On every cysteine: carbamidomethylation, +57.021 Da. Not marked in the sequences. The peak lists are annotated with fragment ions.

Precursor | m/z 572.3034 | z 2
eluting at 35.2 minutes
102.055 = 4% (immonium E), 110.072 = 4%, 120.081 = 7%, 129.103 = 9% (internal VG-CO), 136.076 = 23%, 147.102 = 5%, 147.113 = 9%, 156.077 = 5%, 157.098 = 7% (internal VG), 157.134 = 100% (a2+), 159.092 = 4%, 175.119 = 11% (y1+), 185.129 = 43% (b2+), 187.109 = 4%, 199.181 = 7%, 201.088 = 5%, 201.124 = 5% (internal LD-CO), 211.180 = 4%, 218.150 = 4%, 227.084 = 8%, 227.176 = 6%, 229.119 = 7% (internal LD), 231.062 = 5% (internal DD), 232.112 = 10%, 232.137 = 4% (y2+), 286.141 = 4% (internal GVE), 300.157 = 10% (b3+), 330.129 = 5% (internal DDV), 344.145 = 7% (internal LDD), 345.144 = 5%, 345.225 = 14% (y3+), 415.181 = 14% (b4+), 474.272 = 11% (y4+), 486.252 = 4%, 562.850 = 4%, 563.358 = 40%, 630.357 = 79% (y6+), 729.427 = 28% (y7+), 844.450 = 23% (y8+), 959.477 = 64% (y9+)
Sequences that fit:
  ALDDVGVELGR - 99%
Modified residues: none
Chemical formula: C48H82N14O18
Monoisotopic mass: 1142.5932 Da
Error: -0.8 ppm
Matched intensity: 74%
Cleavages seen: 8 of 10
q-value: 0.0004
Observed mass: 1142.592 Da
Order not fixed by the main ion series: A1-L2, G6-V7

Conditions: Proteins were digested with trypsin. Spectra were acquired by HCD fragmentation; the instrument was Q Exactive HF.